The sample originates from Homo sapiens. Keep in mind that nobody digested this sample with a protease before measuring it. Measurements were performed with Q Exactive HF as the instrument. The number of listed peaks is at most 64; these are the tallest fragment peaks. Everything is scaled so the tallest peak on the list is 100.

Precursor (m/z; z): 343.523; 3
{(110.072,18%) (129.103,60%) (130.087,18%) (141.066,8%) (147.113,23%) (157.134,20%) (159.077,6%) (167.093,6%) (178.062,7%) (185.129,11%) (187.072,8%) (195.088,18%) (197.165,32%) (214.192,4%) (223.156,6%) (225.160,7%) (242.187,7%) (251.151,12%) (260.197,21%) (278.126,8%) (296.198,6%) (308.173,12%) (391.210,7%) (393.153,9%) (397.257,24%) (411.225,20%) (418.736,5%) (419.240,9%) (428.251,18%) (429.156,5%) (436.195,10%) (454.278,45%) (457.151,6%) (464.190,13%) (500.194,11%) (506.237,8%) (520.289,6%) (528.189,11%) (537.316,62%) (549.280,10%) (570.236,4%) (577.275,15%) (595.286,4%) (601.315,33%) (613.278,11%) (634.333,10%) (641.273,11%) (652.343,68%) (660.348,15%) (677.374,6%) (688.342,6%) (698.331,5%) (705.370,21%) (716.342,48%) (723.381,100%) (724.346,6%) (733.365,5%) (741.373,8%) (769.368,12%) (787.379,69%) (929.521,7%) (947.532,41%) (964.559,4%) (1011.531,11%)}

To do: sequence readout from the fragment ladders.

For precursor m/z 343.523 and charge 3+: neutral mass 1027.547 Da.

The y series goes from the C-terminus, and its starting value is water plus a proton (19.018):
y1 147.113: +128.095 = K
y2 260.197: +113.084 = L/I
y3 397.257: +137.060 = H
y4 454.278: +57.021 = G
y5 601.315: +147.037 = M(+15.99)
y6 716.342: +115.027 = D
y7 787.379: +71.037 = A
Between the last y ion and the whole peptide (MH+): 241.18 = a gap that fits K + L/I (order open)

b ions, from the N-terminus, starting at a proton (1.007):
b2 242.187: +241.180 = a gap that fits K + L/I (order open)
b 428.251: +186.064 = a gap that fits W, or A + D, or E + G (order open)
b 769.368: +341.117 = an unread stretch
Remainder from the last b ion to MH+ minus water: 241.18 = a gap that fits K + L/I (order open)

Putting the steps together: [241.180 Da]ADM[+15.9949]GHLK. This is not a full sequence. Read L as L or I.

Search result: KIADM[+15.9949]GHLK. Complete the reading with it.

Gap 241.180 -> KI (241.179)
Whole peptide: calculated 1027.548 Da, measured 1027.547.

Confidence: 99%
Fragment matches:
147.11,y1
260.20,y2
397.26,y3
454.28,y4
601.32,y5
716.34,y6
787.38,y7
242.19,b2
428.25,b4
769.37,b7
129.10,y1-H2O
130.09,y1-NH3
537.32,y5-CH4SO
652.34,y6-CH4SO
698.33,y6-H2O
723.38,y7-CH4SO
225.16,b2-NH3
296.20,b3-NH3
411.23,b4-NH3
705.37,b7-CH4SO
214.19,a2
741.37,a7
308.17,int. GHL
457.15,int. DM[+15.9949]GH
110.07,immonium H